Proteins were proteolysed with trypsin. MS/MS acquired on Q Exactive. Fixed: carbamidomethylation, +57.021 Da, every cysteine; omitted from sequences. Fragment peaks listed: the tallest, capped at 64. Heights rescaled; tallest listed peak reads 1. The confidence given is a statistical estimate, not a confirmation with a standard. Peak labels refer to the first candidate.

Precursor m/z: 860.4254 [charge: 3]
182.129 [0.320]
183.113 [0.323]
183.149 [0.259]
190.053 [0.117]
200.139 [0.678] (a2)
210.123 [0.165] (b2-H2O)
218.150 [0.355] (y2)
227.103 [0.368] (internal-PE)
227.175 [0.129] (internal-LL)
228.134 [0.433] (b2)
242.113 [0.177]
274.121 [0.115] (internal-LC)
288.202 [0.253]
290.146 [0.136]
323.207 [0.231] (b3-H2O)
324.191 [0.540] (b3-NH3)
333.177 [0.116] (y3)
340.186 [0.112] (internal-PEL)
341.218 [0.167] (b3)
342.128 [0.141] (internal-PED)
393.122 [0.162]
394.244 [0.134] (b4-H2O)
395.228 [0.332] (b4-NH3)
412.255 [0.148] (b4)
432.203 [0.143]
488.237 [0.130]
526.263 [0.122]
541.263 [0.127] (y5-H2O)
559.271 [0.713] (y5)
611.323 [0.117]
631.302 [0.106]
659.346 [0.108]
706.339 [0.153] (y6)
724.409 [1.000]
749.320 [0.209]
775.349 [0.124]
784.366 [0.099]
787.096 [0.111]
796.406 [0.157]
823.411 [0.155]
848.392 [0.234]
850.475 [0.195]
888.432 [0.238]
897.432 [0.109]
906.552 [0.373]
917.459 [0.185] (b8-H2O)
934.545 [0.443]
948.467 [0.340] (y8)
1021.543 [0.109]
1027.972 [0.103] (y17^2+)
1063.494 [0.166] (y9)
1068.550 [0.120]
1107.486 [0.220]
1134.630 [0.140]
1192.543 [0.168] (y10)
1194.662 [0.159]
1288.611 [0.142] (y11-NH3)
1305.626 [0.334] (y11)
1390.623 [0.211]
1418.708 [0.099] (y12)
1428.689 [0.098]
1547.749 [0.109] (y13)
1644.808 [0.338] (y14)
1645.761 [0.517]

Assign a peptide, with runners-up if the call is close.
QVLALCSYPELLEDNKFPEDAK
Match confidence: confident, 99%

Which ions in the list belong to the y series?
y2, y3, y5, y6, y8, y9, y10, y11, y12, y13, y14 and y17.

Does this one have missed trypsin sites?
1 left uncut: after K16.